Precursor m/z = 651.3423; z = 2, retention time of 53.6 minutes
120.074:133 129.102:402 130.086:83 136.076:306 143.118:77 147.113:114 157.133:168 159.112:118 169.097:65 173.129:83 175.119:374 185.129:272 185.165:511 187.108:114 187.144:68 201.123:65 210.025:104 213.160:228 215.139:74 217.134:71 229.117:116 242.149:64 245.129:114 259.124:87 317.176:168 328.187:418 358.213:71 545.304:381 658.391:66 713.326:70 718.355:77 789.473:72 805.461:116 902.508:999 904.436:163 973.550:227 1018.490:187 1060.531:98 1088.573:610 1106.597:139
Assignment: LAVNWDDELVK
Estimated probability: 0.90
PTMs: none
Monoisotopic mass: 1300.6663 Da
Error: +2.9 ppm
Backbone bonds with an ion: 5 of 10
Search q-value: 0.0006
Identified fragments:
120.074 133 none
129.102 402 y1-H2O
130.086 83 y1-NH3
136.076 306 none
143.118 77 none
147.113 114 y1
157.133 168 a2
159.112 118 none
169.097 65 none
173.129 83 none
175.119 374 none
185.129 272 b2
185.165 511 none
187.108 114 none
187.144 68 none
201.123 65 none
210.025 104 none
213.160 228 none
215.139 74 none
217.134 71 none
229.117 116 none
242.149 64 none
245.129 114 none
259.124 87 none
317.176 168 none
328.187 418 none
358.213 71 none
545.304 381 none
658.391 66 none
713.326 70 none
718.355 77 y6
789.473 72 none
805.461 116 none
902.508 999 none
904.436 163 y7
973.550 227 none
1018.490 187 y8
1060.531 98 none
1088.573 610 none
1106.597 139 none

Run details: enzyme=trypsin. The instrument in this experiment was Q Exactive.